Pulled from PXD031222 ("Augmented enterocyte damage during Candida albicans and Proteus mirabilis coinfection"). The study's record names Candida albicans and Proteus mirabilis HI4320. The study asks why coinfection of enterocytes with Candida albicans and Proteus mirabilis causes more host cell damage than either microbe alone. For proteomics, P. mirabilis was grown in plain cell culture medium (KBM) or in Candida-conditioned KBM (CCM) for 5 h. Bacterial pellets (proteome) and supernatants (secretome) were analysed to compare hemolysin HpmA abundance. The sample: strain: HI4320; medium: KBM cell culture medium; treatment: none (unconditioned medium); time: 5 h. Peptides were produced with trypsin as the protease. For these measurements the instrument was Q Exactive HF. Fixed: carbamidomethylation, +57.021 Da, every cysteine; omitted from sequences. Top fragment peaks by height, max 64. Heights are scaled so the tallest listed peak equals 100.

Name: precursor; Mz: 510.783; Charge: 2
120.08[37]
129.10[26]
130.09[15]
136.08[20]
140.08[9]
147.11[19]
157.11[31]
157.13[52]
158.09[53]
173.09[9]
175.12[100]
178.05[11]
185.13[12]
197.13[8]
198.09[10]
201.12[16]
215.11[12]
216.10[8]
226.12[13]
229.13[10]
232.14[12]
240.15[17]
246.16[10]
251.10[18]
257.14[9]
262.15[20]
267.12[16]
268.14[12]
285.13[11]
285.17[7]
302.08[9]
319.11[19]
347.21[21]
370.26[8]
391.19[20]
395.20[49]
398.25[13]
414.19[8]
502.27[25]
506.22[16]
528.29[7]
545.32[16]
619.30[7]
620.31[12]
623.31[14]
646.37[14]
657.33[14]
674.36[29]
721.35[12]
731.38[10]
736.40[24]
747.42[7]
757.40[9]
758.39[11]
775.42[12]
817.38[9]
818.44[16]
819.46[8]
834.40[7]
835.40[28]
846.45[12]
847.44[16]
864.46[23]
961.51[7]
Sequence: RQLFETAR 0.99
Formula: C44H73N15O13; Bonds covered: 7 of 7; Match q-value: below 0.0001; Protein: Amidophosphoribosyltransferase (purF, B4EZF1); Protein's organism: Proteus mirabilis; Observed mass: 1019.551 Da; Residues the ladder does not order: none
Marked peaks: 120.08 = imm F, 157.11 = y1-H2O, 158.09 = y1-NH3, 173.09 = TA internal, 175.12 = y1, 229.13 = y2-NH3, 246.16 = y2, 268.14 = b2-NH3, 285.17 = b2, 347.21 = y3, 370.26 = a3, 398.25 = b3, 502.27 = parent-NH3^2, 528.29 = b4-NH3, 545.32 = b4, 623.31 = y5, 646.37 = a5, 657.33 = b5-NH3, 674.36 = b5, 736.40 = y6, 747.42 = a6, 757.40 = b6-H2O, 758.39 = b6-NH3, 775.42 = b6, 846.45 = b7, 847.44 = y7-NH3, 864.46 = y7
Another precursor seems to contribute: AINTIDESR, charge 2, m/z 509.76; its peaks: 185.13 = b2, 262.15 = y2, 391.19 = y3, 506.22 = y4, 619.30 = y5, 834.40 = y7